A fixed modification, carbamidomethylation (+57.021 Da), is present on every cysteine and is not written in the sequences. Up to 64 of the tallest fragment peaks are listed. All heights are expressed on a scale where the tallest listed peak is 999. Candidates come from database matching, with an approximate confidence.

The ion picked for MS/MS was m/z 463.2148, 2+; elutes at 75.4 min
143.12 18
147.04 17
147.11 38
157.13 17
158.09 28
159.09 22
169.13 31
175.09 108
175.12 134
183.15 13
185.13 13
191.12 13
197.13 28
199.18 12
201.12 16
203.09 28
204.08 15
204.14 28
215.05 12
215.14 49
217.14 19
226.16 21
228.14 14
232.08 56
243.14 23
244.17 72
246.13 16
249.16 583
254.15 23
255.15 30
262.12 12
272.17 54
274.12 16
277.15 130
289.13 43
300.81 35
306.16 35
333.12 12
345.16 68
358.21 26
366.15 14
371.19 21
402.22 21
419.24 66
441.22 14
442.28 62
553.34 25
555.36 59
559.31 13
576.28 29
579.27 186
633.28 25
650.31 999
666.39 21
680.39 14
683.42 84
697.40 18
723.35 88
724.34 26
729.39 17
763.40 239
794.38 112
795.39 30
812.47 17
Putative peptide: MAFW[Dioxidation]NPK [40%]
Precursor neutral mass: 924.415 Da
Fragment ions: 147.11 (y(1)) | 244.17 (y(2)) | 358.21 (y(3)) | 576.28 (y(4)) | 723.35 (y(5)) | 794.38 (y(6)) | 203.09 (b(2)) | 226.16 (y(2)-H2O) | 175.09 (a(2)) | 159.09 (W immonium)

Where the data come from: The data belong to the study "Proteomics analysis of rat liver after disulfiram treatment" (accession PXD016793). The biological source of the sample is Rattus norvegicus. Conditions of this sample: strain: Sprague-Dawley; material: liver; treatment: disulfiram; dose: 100 mg/kg body weight; medium: standard diet; time: 12 weeks. Proteins were digested with trypsin. The instrument in this experiment was Q Exactive; ions were fragmented by HCD.